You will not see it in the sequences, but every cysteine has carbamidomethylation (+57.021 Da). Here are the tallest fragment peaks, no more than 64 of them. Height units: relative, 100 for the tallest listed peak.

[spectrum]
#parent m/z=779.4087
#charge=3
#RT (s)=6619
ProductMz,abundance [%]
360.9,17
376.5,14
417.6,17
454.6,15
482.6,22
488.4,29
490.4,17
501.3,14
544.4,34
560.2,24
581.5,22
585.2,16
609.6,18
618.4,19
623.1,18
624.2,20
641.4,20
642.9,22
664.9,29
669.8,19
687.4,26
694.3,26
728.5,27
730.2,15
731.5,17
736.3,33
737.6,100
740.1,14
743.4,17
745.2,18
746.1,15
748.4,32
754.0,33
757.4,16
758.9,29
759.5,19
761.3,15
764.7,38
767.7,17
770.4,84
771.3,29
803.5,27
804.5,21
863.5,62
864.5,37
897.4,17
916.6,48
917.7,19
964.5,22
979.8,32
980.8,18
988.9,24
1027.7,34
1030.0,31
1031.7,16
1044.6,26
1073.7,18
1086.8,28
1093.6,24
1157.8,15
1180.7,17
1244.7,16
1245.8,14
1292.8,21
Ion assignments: 488.4 -> b4, 490.4 -> y4, 581.5 -> b10-H2O++, 618.4 -> y5, 623.1 -> y11++, 731.5 -> y6, 737.6 -> y13++, 748.4 -> b6, 803.5 -> b14++, 863.5 -> b7, 864.5 -> b7 13C, 916.6 -> y8, 917.7 -> y8 13C, 964.5 -> b8, 979.8 -> b17-H2O++, 988.9 -> b17++, 1027.7 -> y9-NH3, 1030.0 -> b18-H2O++, 1044.6 -> y9, 1086.8 -> b19-H2O++, 1157.8 -> y10, 1244.7 -> y11, 1245.8 -> y11 13C, 1292.8 -> b11
Assignment: TRETPYDTQSLQNALKETLK, secure, 99%
Monoisotopic mass: 2335.2020 Da; Intensity explained: 44%; Stretches of unproven order: T1-T4, P5-Y6, N13-A14, T18-K20

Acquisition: The sample was obtained from Canis lupus familiaris. Conditions of this sample: strain: MDCK; material: extracellular vesicles from conditioned medium; medium: MEM with 5% exosome-depleted FBS; extract: ultracentrifugation pellet, tryptic digest. Digestion protease: trypsin. Acquisition was done on LTQ Orbitrap Elite. Low-resolution MS/MS; allow 0.5 m/z on fragment masses.